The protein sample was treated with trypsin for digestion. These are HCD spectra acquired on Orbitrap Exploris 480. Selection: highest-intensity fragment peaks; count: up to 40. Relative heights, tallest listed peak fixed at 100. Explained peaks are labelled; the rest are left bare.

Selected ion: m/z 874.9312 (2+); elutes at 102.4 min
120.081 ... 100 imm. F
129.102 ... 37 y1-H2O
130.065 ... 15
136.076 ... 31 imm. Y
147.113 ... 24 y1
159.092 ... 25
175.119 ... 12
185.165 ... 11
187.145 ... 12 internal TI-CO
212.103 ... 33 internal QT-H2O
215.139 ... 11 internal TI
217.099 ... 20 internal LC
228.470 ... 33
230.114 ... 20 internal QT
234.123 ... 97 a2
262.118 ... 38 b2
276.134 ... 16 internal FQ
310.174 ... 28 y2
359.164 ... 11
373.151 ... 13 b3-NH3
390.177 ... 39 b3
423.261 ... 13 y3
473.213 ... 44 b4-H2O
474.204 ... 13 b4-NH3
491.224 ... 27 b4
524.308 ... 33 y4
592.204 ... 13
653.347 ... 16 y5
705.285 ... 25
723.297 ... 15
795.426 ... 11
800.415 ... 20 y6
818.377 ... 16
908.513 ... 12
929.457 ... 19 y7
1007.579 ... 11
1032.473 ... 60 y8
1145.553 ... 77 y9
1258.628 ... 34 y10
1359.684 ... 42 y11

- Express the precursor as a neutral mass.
  1747.848 Da, obtained as 2 × (m/z − 1.00728).

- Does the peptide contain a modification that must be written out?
  None to report.

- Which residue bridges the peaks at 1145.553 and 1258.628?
  The observed gap, 113.075, agrees with the residue mass of leucine or isoleucine (L/I), 113.084.

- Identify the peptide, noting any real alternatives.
  NFQTILCEFETLYK
Posterior probability: 99%
Not ruled out: nothing close

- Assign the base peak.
  The ion at m/z 120.081 is imm. F, corresponding to the immonium ion of phenylalanine.